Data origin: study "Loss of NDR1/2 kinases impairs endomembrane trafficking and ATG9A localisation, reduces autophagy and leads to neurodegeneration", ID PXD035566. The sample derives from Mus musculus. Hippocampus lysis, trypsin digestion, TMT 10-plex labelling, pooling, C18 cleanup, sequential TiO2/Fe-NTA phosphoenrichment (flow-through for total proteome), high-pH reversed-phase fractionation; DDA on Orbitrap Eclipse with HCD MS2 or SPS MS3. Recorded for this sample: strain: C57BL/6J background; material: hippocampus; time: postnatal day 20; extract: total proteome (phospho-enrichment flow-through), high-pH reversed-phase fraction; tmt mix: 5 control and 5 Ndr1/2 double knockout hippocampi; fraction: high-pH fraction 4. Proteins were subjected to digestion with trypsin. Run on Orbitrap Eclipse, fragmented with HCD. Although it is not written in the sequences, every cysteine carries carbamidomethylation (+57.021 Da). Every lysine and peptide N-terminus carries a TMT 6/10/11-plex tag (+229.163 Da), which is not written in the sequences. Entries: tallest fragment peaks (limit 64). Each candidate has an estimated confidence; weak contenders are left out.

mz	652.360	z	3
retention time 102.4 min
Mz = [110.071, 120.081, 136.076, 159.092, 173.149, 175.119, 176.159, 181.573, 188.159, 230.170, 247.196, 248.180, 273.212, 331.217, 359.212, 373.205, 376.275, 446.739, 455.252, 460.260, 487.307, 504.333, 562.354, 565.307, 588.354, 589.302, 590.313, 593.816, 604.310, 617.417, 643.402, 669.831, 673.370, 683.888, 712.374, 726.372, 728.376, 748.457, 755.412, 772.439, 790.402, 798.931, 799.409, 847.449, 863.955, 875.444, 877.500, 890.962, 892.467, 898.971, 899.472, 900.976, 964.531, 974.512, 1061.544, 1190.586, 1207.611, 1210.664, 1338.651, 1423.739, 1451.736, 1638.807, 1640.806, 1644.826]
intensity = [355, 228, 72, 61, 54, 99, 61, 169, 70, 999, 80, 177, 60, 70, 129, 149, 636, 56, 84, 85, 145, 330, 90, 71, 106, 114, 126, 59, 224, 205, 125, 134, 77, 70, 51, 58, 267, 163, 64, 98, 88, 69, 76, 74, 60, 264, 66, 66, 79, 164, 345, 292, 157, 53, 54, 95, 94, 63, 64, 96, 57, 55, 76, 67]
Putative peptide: ETERFVSEMLQK (0.99)
Modified residues: only the fixed ones; Formula: C80[13C]8H145N19[15N]2O26S; Share of listed intensity explained: 61%; Order taken from the database: none
Annotation: 376.275 -> y1+; 504.333 -> y2+; 617.417 -> y3+; 748.457 -> y4+; 877.500 -> y5+; 964.531 -> y6+; 1210.664 -> y8+; 683.888 -> y9++; 798.931 -> y11++; 359.212 -> b1+; 460.260 -> b2+; 589.302 -> b3+; 373.205 -> b4++; 892.467 -> b5+; 446.739 -> b5++; 1207.611 -> b8+; 604.310 -> b8++; 1338.651 -> b9+; 669.831 -> b9++; 1451.736 -> b10+; 726.372 -> b10++; 790.402 -> b11++; 487.307 -> y2-NH3+; 728.376 -> b4-NH3+; 875.444 -> b5-NH3+; 974.512 -> b6-NH3+; 1061.544 -> b7-NH3+; 1190.586 -> b8-NH3+; 331.217 -> a1+; 1423.739 -> a10+; 120.081 -> imm F; 230.170 -> whole tag